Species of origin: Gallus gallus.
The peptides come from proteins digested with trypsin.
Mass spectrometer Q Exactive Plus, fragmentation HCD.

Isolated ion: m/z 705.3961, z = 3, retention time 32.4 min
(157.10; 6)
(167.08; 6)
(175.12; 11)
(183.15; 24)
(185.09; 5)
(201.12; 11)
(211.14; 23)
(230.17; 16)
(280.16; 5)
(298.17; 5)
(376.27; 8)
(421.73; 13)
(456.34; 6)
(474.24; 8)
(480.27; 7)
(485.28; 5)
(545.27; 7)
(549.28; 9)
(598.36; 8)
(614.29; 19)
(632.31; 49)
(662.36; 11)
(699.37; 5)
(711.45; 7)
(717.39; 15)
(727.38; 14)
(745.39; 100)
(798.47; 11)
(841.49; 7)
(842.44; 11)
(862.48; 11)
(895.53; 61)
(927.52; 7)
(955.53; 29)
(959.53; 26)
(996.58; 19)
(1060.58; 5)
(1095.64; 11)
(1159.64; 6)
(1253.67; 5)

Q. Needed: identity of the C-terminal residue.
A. Arginine (R).

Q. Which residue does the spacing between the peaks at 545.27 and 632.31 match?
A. The match is serine (S): gap 87.04, residue mass 87.03.

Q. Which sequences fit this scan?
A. (tmt)-EDASLPIVTPSLLQM(ox)VR
Assignment confidence: 99%
Not ruled out: nothing close

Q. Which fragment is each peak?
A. 157.10 internal PS-28 | 167.08 internal PS-18 | 175.12 y1 | 183.15 internal LP-28 | 185.09 internal PS | 201.12 internal SL | 211.14 internal LP | 230.17 intact tag | 280.16 internal SLP-18 | 298.17 internal SLP | 474.24 b2 | 480.27 y8^2 | 485.28 y4-64 | 545.27 b3 | 549.28 y4 | 598.36 y5-64 | 614.29 b4-18 | 632.31 b4 | 662.36 y5 | 711.45 y6-64 | 727.38 b5-18 | 745.39 b5 | 842.44 b6 | 862.48 y7 | 895.53 y8-64 | 955.53 b7 | 959.53 y8 | 996.58 y9-64 | 1060.58 y9 | 1159.64 y10

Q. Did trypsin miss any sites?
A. Zero.

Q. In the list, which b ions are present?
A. b2, b3, b4, b5, b6 and b7.